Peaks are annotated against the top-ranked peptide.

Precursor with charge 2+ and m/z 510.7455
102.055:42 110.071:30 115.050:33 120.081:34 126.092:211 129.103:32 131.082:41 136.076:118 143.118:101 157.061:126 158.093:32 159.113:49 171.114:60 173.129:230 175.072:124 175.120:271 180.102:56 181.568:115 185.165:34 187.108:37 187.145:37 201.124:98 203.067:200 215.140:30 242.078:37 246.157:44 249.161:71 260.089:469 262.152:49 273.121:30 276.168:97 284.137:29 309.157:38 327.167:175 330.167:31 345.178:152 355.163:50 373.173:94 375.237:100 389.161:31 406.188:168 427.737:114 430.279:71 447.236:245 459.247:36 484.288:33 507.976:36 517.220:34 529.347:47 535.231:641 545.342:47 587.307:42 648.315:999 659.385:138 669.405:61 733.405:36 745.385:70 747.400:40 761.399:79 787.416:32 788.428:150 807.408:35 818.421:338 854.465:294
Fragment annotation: 102.055 (imm(E)); 143.118 (GL-CO internal); 158.093 (y1-NH3); 171.114 (GL internal); 175.072 (a2); 175.120 (y1); 203.067 (b2); 242.078 (b3-H2O); 246.157 (y2); 260.089 (b3); 345.178 (a4); 355.163 (b4-H2O); 373.173 (b4); 389.161 (y3-NH3); 406.188 (y3); 517.220 (y4-H2O); 535.231 (y4); 648.315 (y5); 761.399 (y6); 818.421 (y7)
Suggested sequence: SDGLIEC[Carbamidomethyl]AR
Estimated probability: 99%
Share of listed intensity explained: 53%
Backbone bonds with an ion: 7 of 8
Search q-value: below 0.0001
Protein: tRNA (carboxymethyluridine(34)-5-O)-methyltransferase (TRM9, P49957)

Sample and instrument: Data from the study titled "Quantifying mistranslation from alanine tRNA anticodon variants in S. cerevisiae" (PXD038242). Species of origin: Saccharomyces cerevisiae. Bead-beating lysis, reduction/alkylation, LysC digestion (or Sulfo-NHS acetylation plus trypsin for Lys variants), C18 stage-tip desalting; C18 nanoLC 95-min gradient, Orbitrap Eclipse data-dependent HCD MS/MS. The sample: material: cells; medium: medium lacking leucine and uracil. The digesting enzyme was trypsin. Fragmentation by HCD; spectra measured on Orbitrap Eclipse.